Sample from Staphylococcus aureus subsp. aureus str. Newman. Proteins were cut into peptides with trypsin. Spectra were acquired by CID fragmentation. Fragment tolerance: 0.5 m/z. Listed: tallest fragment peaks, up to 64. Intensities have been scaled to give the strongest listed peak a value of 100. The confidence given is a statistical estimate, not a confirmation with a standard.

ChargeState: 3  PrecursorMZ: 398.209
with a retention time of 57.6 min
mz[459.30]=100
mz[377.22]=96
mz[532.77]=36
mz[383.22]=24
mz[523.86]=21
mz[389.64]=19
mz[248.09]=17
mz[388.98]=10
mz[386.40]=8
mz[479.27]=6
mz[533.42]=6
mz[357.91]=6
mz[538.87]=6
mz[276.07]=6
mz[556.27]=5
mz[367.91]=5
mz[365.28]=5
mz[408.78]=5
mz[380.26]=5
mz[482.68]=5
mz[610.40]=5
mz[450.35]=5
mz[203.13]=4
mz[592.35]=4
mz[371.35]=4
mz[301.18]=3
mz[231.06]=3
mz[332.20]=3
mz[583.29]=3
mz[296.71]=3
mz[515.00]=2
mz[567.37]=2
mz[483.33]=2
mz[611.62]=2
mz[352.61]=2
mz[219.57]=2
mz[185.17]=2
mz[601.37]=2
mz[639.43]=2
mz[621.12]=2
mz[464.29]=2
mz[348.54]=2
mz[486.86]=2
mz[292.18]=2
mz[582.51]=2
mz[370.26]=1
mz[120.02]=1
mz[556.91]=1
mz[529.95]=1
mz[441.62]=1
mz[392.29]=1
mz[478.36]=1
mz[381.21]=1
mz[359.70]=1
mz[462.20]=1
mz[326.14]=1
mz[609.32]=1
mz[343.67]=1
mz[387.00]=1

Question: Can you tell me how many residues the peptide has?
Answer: The peptide has 10 residues.

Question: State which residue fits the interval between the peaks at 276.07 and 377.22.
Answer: gap=101.15; residue=threonine (T); residue mass=101.05

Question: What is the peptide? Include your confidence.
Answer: [+57.0215]-AFTSHLFANK [0.90]

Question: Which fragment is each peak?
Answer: 248.09 -> a2 | 276.07 -> b2 | 296.71 -> y5^2 | 332.20 -> y3 | 357.91 -> b6^2 | 365.28 -> y6^2 | 377.22 -> b3 | 408.78 -> y7^2 | 459.30 -> y8^2 | 479.27 -> y4 | 523.86 -> b9^2 or y9-H2O^2 | 532.77 -> y9^2 | 583.29 -> b5-H2O | 592.35 -> y5

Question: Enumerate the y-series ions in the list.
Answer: y3, y4, y5, y6, y7, y8 and y9.

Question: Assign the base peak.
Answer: The ion y8^2 accounts for m/z 459.30: the last 8 residues (TSHLFANK), charge 2+.